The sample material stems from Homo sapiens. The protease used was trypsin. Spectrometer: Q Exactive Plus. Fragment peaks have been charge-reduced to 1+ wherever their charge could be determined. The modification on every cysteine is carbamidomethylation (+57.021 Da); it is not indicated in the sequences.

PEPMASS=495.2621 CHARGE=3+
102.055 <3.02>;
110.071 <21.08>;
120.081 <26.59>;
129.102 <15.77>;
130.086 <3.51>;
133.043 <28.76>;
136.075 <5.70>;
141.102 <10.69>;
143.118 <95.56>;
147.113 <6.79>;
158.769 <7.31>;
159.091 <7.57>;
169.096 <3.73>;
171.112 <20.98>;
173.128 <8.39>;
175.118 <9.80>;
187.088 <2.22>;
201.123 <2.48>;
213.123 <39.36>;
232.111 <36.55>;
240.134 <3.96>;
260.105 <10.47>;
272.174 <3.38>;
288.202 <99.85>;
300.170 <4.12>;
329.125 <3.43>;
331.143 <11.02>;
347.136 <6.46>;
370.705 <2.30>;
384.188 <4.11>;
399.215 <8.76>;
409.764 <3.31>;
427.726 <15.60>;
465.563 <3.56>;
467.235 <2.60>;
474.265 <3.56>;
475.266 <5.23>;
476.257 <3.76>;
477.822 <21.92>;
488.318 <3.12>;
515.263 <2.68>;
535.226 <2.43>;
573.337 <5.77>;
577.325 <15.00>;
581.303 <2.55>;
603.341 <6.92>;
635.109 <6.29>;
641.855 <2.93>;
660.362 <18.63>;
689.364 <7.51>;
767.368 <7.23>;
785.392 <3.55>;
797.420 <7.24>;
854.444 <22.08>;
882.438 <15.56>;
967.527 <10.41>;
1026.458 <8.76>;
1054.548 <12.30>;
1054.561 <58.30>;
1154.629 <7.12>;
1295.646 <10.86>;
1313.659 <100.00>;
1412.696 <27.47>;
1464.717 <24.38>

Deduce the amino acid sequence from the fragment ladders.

Neutral precursor mass: 1482.764 Da, from m/z 495.2621 at charge 3+.

y-ion series, C-terminus onward, starting at 19.018 (water plus a proton):
y1 175.118: +156.100 = R
y2 288.202: +113.084 = L/I
y? 474.265: +186.063 = a gap that may be W, or A + D, or E + G (this step gives no order)
y? 573.337: +99.072 = V
y? 660.362: +87.025 = S
y? 797.420: +137.058 = H
y? 854.444: +57.024 = G
y? 967.527: +113.083 = L/I
y? 1054.561: +87.034 = S
y? 1313.659: +259.098 = a gap that may be C(+57.02) + V, or M + Q (this step gives no order)
Delta mass, final y ion to intact peptide (MH+): 170.11 = a gap that may be A + V, or G + L/I (this step gives no order)

b series, N-terminal end first, starting from the mass of a proton (1.007):
b2 171.112: +170.105 = a gap that may be A + V, or G + L/I (this step gives no order)
b3 331.143: +160.031 = C(+57.02)

b 331.143 plus y 1054.561 differs from the neutral mass plus two protons by 99.08 = V

These steps get as far as [170.105 Da]CVSLGHSV[186.063 Da]LR, leaving the gaps open. Each L may be isoleucine.

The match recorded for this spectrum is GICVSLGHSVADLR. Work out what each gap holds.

170.105 Da is GI, whose residues add up to 170.106.
186.063 Da is AD, whose residues add up to 186.064.
The peptide's calculated mass is 1482.761 Da.

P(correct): 99%
Ion assignments: immonium H (110.071), immonium C(cam) (133.043), a2+ (143.118), b2+ (171.112), internal SL-CO (173.128), y1+ (175.118), internal SL (201.123), internal CV-CO (232.111), internal CV (260.105), y2+ (288.202), internal CVS-H2O (329.125), b3+ (331.143), internal CVS (347.136), y7++ (399.215), y8++ (427.726), y4+ (474.265), y9-H2O++ (475.266), y5+ (573.337), y6+ (660.362), y7+ (797.420), y8+ (854.444), y9+ (967.527), y10+ (1054.561), y12-H2O+ (1295.646), y12+ (1313.659)